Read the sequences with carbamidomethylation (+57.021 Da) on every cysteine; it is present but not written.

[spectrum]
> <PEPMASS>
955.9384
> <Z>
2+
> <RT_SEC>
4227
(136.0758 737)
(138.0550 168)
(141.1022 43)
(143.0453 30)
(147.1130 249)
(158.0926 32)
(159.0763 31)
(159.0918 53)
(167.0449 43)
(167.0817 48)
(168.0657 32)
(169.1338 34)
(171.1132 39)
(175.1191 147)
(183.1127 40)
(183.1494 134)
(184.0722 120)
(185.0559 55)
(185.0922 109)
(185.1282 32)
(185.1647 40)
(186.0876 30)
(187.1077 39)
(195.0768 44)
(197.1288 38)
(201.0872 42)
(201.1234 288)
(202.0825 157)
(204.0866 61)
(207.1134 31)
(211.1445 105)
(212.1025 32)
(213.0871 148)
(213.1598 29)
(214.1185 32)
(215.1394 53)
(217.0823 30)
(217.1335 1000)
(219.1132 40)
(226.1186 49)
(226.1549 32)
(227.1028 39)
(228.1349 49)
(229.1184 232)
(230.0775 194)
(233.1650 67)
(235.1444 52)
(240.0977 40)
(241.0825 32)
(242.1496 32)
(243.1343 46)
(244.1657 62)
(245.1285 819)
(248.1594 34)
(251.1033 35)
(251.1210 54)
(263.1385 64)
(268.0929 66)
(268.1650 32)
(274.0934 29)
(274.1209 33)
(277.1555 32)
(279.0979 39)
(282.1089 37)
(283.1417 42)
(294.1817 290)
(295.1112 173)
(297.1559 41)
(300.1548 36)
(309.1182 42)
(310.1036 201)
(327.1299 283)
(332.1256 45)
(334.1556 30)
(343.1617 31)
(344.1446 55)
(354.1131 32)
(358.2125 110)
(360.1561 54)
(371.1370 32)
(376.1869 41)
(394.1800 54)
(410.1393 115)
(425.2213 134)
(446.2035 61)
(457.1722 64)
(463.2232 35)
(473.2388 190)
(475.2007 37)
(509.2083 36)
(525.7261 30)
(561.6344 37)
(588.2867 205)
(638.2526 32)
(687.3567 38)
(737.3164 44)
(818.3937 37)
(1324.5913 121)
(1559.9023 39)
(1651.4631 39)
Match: NDPFIDLDYMVYMFK, 0.99
Intensity explained: 36%; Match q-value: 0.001; Measured neutral mass: 1909.862 Da; Peptide ends: one end was not made by the enzyme
Matched peaks: 147.1130 y1 +K, 294.1817 y2 +F, 425.2213 y3 +M, 588.2867 y4 +Y, 687.3567 y5 +V, 818.3937 y6 +M, 1324.5913 y10, 230.0775 b2 +ND, 327.1299 b3 +P, 277.1555 y2-NH3, 309.1182 b3-H2O, 310.1036 b3-NH3, 457.1722 b4-NH3, 202.0825 a2, 344.1446 int(DLD), 358.2125 int(PFI), 360.1561 int(DPF), 376.1869 int(FID), 394.1800 int(YMV), 410.1393 int(DYM), 473.2388 int(DPFI), 509.2083 int(DYMV), 136.0758 imm. Y

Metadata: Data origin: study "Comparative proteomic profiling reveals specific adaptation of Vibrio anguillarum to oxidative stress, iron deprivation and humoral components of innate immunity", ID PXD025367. Sample conditions: organism: Vibrio anguillarum. The protease here was trypsin. The peptide ions were fragmented by HCD; the mass spectrometer was Q Exactive.